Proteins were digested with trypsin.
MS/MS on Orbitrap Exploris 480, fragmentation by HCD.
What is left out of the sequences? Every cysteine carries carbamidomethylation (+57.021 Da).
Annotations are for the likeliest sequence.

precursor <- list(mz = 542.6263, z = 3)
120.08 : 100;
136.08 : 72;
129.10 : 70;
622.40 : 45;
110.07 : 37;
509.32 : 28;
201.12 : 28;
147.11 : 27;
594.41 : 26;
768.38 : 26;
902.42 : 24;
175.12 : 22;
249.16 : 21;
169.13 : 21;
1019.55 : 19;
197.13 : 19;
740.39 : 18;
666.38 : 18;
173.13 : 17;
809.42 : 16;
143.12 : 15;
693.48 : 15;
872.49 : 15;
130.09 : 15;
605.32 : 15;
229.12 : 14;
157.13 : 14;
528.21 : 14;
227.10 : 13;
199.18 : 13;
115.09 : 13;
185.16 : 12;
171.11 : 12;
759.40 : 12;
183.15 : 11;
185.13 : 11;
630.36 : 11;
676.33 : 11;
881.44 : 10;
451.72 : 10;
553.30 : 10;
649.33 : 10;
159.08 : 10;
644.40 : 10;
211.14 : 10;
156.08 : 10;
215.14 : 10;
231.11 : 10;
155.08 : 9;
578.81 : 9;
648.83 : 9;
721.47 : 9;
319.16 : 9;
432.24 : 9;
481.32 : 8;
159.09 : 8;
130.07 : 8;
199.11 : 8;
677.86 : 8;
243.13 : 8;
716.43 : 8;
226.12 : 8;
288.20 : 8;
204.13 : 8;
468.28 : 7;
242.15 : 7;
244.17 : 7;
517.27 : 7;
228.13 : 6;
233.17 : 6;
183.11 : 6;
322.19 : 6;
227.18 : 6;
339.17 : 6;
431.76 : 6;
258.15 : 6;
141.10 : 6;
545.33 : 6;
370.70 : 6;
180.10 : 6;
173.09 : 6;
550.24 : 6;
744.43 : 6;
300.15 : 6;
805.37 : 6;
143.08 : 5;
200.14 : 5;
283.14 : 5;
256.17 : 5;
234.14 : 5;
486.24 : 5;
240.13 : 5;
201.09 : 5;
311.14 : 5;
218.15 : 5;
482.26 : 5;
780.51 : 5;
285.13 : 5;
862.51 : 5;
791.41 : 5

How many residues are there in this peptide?
A total of 14 residues.

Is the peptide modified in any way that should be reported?
No.

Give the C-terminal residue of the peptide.
It is arginine (R).

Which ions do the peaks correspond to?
{"y1": 175.12, "y4": 517.27, "y5": 630.36, "y6": 759.40, "y7": 872.49, "y8": 1019.55, "y9 2+": 578.81, "y11 2+": 677.86, "b2": 159.08, "a3": 244.17, "Imm-H": 110.07, "Imm-F": 120.08}

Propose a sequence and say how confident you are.
TGIPTHFIELLNDR
Estimated confidence: 99%